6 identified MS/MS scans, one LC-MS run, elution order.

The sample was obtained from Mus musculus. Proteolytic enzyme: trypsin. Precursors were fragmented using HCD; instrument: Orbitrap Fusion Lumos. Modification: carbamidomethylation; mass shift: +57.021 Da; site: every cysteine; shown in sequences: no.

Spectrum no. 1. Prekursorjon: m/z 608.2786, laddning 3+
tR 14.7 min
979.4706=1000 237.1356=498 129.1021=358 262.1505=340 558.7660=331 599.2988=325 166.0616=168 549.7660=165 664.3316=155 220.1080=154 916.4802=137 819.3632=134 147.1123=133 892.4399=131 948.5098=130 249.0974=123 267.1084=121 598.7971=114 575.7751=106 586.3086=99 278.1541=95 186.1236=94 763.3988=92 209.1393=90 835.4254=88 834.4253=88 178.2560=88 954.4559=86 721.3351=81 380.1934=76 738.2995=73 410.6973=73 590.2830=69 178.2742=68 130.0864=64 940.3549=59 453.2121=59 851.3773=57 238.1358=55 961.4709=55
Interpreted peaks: 129.1021 y1-18, 819.3632 y13(2+), 147.1123 y1, 278.1541 y2, 186.1236 b2, 954.4559 b8-18, 738.2995 y6, 130.0864 y1-17, 851.3773 y7
Likeliest peptide: GKDEKYNHIDESEMK
Estimated probability: 90%
Share of listed intensity explained: 18%; Neutral mass: 1821.814 Da
Further peaks fit a co-eluting peptide: VHSEVSSLDSR (2+), giving 237.1356 b2, 262.1505 y2, 453.2121 b4, 664.3316 y6, 763.3988 y7, 892.4399 y8, 979.4706 y9

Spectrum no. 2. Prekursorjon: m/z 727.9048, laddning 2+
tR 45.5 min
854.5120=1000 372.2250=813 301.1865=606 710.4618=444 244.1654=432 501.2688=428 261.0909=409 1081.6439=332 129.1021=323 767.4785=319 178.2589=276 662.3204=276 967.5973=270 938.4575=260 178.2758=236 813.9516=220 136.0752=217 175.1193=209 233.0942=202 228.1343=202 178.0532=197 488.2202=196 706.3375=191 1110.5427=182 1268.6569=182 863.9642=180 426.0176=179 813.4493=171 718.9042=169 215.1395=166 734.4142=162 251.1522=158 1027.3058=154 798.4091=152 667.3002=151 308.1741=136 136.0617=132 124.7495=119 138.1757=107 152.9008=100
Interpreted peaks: 854.5120 y9, 710.4618 y7, 261.0909 b2, 1081.6439 y11, 129.1021 y1-18, 767.4785 y8, 967.5973 y10, 233.0942 a2, 488.2202 b4, 718.9042 precursor-18(2+)
Likeliest peptide: EMLNISGPPLKAGK
Estimated probability: 90%
Share of listed intensity explained: 34%; Neutral mass: 1453.795 Da

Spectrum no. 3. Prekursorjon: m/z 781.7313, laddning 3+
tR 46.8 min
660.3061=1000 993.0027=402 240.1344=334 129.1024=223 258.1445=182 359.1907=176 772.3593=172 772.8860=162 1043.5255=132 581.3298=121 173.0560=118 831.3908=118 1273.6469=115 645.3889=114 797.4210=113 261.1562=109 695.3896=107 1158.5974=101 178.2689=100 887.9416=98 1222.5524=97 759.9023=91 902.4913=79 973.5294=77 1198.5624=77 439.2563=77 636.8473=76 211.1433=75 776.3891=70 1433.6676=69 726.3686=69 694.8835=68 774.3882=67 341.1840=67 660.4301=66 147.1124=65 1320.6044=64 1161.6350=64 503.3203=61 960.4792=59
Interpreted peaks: 993.0027 y18(2+), 240.1344 b2-18, 129.1024 y1-18, 258.1445 b2, 359.1907 b3, 1043.5255 y19(2+), 173.0560 int. DG, 831.3908 y15(2+), 1273.6469 y12, 645.3889 y6, 887.9416 y16(2+), 902.4913 y8, 973.5294 y9, 439.2563 int. PLID, 211.1433 int. PL, 1433.6676 y13, 341.1840 b3-18, 147.1124 y1, 503.3203 y4
Likeliest peptide: EKTPLIDLCDGQAEQAAKVEK
Estimated probability: 99%
Share of listed intensity explained: 48%; Neutral mass: 2342.172 Da

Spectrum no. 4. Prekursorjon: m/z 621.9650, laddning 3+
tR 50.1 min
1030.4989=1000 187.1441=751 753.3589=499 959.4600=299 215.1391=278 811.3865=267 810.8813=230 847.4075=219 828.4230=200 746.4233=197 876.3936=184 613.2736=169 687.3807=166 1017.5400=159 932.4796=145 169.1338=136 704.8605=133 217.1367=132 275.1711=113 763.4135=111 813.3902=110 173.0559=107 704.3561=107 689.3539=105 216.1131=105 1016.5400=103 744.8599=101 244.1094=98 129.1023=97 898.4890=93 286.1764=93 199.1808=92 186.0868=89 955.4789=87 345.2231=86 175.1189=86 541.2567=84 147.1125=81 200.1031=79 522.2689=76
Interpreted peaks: 753.3589 b7-17, 811.3865 y14(2+) 13C, 810.8813 y14(2+), 746.4233 y6, 689.3539 y12(2+), 216.1131 a2, 744.8599 y13-17(2+), 244.1094 b2, 129.1023 y1-18, 147.1125 y1
Likeliest peptide: GWDQGLLGMCEGEKRK
Estimated probability: 90%
Share of listed intensity explained: 24%; Neutral mass: 1862.873 Da

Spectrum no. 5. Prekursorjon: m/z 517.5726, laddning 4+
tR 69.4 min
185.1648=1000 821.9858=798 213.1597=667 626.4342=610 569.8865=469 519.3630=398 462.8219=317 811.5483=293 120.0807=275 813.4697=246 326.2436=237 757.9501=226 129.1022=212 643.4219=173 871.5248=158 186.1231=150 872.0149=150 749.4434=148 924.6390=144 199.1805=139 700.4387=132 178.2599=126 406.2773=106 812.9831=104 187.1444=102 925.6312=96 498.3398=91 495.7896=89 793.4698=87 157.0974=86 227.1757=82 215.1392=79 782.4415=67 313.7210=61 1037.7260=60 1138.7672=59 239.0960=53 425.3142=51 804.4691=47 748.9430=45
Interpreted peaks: 185.1648 a2, 821.9858 y15(2+), 213.1597 b2, 626.4342 y5, 569.8865 y10(2+), 519.3630 y9(2+), 462.8219 y8(2+), 811.5483 y7, 120.0807 immonium F, 813.4697 y15-17(2+), 326.2436 b3, 757.9501 y13(2+), 129.1022 y1-18, 643.4219 y11(2+), 871.5248 y16(2+), 186.1231 int. GK, 749.4434 y13-17(2+), 924.6390 y8, 199.1805 int. LL-28, 700.4387 y12(2+), 406.2773 y7(2+), 812.9831 y15-18(2+), 187.1444 int. TL-28, 793.4698 y14(2+), 157.0974 int. VG, 227.1757 int. LL, 215.1392 int. TL, 782.4415 b8, 313.7210 y5(2+), 1037.7260 y9, 1138.7672 y10, 425.3142 b4
Likeliest peptide: VLLVGADNFTLLGKPLLRK
Estimated probability: 99%
Share of listed intensity explained: 92%; Neutral mass: 2066.261 Da

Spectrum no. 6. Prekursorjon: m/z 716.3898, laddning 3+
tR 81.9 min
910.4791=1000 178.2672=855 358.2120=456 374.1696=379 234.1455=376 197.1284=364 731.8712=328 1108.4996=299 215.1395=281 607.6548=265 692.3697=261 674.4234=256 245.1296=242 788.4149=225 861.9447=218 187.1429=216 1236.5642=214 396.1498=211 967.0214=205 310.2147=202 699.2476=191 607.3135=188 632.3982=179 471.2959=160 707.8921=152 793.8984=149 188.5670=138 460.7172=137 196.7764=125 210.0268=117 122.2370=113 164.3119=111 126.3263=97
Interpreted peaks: 910.4791 y16(2+), 358.2120 int. LPF, 234.1455 y2, 197.1284 b2-18, 731.8712 y13(2+), 1108.4996 y10, 215.1395 b2, 245.1296 int. PF, 788.4149 y14(2+), 861.9447 y15(2+), 187.1429 a2, 1236.5642 y11, 967.0214 y17(2+), 310.2147 b3-18, 471.2959 int. LPFL
Likeliest peptide: LTLPFLLLQGSADRLCDSK
Estimated probability: 90%
Share of listed intensity explained: 55%; Neutral mass: 2146.148 Da